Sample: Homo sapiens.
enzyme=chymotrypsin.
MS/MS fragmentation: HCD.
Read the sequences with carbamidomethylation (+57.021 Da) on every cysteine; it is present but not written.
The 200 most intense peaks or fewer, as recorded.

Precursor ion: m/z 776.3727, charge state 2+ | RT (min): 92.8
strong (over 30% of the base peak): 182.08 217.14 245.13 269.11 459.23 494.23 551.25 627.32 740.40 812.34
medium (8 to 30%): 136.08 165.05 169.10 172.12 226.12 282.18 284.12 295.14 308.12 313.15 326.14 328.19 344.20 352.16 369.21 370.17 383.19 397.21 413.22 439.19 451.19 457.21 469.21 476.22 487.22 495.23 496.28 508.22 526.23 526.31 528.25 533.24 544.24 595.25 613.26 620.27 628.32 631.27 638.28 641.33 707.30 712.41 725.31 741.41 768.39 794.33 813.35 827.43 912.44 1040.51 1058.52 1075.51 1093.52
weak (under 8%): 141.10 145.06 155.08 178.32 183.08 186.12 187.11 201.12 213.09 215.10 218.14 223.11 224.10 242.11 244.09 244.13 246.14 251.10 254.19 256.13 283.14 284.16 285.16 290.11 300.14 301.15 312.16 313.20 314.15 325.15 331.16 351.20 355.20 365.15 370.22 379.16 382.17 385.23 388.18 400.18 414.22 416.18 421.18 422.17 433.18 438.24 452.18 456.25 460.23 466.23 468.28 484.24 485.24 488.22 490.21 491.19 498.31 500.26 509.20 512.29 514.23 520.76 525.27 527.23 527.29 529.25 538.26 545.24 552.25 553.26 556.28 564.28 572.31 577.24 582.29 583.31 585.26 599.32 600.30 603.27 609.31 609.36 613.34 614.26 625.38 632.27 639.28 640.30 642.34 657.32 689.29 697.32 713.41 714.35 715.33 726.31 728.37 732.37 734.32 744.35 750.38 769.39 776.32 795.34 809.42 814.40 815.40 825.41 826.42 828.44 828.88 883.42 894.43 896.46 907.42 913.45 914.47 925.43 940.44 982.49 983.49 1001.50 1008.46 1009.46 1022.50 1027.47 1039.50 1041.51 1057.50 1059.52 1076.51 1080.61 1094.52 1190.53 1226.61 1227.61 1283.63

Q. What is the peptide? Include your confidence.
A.
1. MIVDPAISSSGPAGSY [high]

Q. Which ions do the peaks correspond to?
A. 217.14 [a2]; 245.13 [b2]; 740.40 [b7]; 182.08 [y1]; 494.23 [y5]; 627.32 [b6]; 812.34 [y9]; 551.25 [y6]; 459.23 [b4]; 269.11 [y2]; 794.33 [y9-H2O]; 282.18 [internal-PAI]; 169.10 [internal-PA]; 638.28 [y7]; 284.12 [internal-DPA]; 1093.52 [y12]; 741.41 [b7 iso1]; 136.08 [immonium Y]; 725.31 [y8]; 344.20 [b3]; 313.15 [internal-SGPA]; 1058.52 [b11]; 827.43 [b8]; 397.21 [internal-DPAI]; 1075.51 [y12-H2O]; 369.21 [internal-PAIS]; 533.24 [y6-H2O]; 326.14 [y3]; 226.12 [internal-GPA]; 813.35 [y9 iso1]; 620.27 [y7-H2O]; 383.19 [internal-VDPA]; 308.12 [y3-H2O]; 1040.51 [b11-H2O]; 328.19 [internal-IVD]; 628.32 [b6 iso1]; 476.22 [y5-H2O]; 712.41 [a7]; 707.30 [y8-H2O]; 495.23 [y5 iso1]; 552.25 [y6 iso1]; 1094.52 [y12 iso1]; 925.43 [y10]; 556.28 [b5]; 795.34 [y9-H2O iso1]; 460.23 [b4 iso1]; 145.06 [internal-SG]; 246.14 [b2 iso1]; 1059.52 [b11 iso1]; 141.10 [internal-PA-CO]; 1076.51 [y12-H2O iso1]; 1226.61 [b13]; 218.14 [a2 iso1]; 1283.63 [b14]; 251.10 [y2-H2O]; 283.14 [internal-GPAG]; 983.49 [b10-H2O]; 907.42 [y10-H2O]; 914.47 [b9]; 828.44 [b8 iso1]; 187.11 [internal-VD-CO]; 1001.50 [b10]; 599.32 [a6]; 1041.51 [b11-H2O iso1]; 1190.53 [y13-H2O]; 213.09 [internal-DP]; 809.42 [b8-H2O]; 155.08 [internal-GP]; 896.46 [b9-H2O]; 183.08 [y1 iso1]; 639.28 [y7 iso1]; 456.25 [internal-PAISS]; 726.31 [y8 iso1]; 242.11 [internal-SGP]; 609.31 [b6-H2O]; 201.12 [internal-IS]; 370.22 [internal-PAIS iso1]; 1227.61 [b13 iso1]; 314.15 [internal-SGPA iso1]; 312.16 [internal-VDP]; 379.16 [y4-H2O]; 713.41 [a7 iso1]; 224.10 [internal-SGP-H2O]; 215.10 [internal-VD]

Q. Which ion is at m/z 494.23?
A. That's y5 at m/z 494.23, in other words the last 5 residues (PAGSY), charge 1+.

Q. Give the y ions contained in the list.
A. y1, y2, y3, y5, y6, y7, y8, y9, y10 and y12.

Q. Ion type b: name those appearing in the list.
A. b2, b3, b4, b5, b6, b7, b8, b9, b10, b11, b13 and b14.

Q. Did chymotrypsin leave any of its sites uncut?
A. No site was missed.